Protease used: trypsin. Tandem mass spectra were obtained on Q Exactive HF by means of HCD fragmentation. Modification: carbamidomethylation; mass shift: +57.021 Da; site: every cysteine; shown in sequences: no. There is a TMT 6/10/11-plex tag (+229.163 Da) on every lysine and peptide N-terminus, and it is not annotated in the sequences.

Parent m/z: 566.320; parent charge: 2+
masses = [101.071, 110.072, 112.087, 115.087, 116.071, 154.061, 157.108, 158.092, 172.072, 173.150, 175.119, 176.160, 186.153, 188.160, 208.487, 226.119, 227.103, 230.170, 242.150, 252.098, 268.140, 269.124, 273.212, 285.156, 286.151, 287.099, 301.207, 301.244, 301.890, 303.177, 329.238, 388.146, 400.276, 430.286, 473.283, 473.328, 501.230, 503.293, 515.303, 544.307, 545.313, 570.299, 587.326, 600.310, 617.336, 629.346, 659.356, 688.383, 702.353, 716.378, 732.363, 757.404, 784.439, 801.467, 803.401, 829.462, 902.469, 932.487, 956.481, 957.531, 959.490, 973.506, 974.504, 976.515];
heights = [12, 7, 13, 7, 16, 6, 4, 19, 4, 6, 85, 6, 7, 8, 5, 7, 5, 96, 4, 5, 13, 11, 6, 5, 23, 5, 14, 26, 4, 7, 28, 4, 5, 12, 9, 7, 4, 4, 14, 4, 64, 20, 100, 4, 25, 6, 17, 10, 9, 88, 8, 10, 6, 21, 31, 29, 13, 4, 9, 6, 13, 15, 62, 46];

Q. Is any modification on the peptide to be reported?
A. None to report.

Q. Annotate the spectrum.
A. 101.071 immonium Q | 112.087 immonium R-NH3 | 157.108 y1-H2O | 158.092 y1-NH3 | 172.072 internal NG | 175.119 y1 | 230.170 whole tag | 242.150 internal LQ | 285.156 internal NGL | 286.151 y2-NH3 | 287.099 internal DNG | 301.244 a1 | 303.177 y2 | 329.238 b1 | 388.146 internal TDNG | 430.286 b2 | 473.283 y4 | 545.313 b3 | 570.299 y5-NH3 | 587.326 y5 | 659.356 b4 | 688.383 a5 | 702.353 y6 | 716.378 b5 | 801.467 a6 | 803.401 y7 | 829.462 b6

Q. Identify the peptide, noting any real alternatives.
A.
1. VTDNGLQR (almost certain)

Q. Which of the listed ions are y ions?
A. y1, y2, y4, y5, y6 and y7.

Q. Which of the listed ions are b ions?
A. b1, b2, b3, b4, b5 and b6.